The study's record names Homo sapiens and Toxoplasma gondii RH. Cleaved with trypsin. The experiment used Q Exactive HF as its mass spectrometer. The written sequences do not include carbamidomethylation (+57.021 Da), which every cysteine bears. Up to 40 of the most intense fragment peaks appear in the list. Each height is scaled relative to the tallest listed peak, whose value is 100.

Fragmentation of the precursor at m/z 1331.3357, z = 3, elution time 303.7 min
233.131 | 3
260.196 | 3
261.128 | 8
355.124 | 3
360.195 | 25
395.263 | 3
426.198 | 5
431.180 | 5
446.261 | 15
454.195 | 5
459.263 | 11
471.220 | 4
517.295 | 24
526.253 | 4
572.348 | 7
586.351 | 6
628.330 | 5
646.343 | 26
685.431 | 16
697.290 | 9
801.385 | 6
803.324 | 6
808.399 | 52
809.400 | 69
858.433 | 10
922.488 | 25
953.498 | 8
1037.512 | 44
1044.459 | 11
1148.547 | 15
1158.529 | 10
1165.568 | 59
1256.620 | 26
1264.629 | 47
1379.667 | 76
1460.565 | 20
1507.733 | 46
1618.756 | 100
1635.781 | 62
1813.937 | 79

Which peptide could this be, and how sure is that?
M[+15.9949]LVVLLQGTREEDDVVSEDLVQQDVQDLYEAGELK
Estimated probability: 98%

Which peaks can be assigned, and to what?
mz,ion
260.196,y(2) +LK
446.261,y(4) +GE
517.295,y(5) +A
646.343,y(6) +E
809.400,y(7) +Y
922.488,y(8) +L
1037.512,y(9) +D
1165.568,y(10) +Q
1264.629,y(11) +V
1379.667,y(12) +D
1507.733,y(13) +Q
1635.781,y(14) +Q
261.128,b(2) +M[+15.9949]L
360.195,b(3) +V
459.263,b(4) +V
572.348,b(5) +L
685.431,b(6) +L
808.399,b(14)++
1813.937,b(16) +VV
628.330,y(6)-H2O
1148.547,y(10)-NH3
1618.756,y(14)-NH3
395.263,b(4)-CH4SO
233.131,a(2)
431.180,VSED internal
471.220,VQQD internal

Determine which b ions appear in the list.
b2, b3, b4, b5, b6, b14 and b16.